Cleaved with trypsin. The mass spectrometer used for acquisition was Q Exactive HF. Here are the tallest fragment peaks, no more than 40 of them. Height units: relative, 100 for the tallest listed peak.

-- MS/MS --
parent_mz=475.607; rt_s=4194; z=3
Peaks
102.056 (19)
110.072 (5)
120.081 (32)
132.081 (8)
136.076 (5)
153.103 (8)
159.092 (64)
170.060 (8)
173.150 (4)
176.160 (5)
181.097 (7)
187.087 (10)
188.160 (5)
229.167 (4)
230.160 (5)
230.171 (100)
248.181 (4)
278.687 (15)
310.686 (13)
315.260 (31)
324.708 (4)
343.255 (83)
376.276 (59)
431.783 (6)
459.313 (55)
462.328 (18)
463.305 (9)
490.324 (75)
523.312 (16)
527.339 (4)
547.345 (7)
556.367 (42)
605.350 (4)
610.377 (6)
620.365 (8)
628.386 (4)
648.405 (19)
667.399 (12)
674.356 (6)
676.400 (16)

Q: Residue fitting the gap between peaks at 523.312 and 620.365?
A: The gap amounts to 97.053; the matching residue is proline (P) at residue mass 97.053.

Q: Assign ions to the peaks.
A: 230.171 -> tag ion, 343.255 -> b1, 490.324 -> b2, 159.092 -> W immonium, 376.276 -> y1, 459.313 -> y2-CH4SO, 556.367 -> y3-CH4SO, 120.081 -> F immonium, 315.260 -> a1, 102.056 -> E immonium, 648.405 -> a3, 462.328 -> a2, 523.312 -> y2, 676.400 -> b3, 278.687 -> y3-CH4SO(2+), 310.686 -> y3(2+), 620.365 -> y3

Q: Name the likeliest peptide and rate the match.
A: (tmt)-LFWEPM(ox)K(tmt)
Match probability: 0.99

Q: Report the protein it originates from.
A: Glutathione peroxidase 3 (Gpx3, P46412), residues 169 to 175.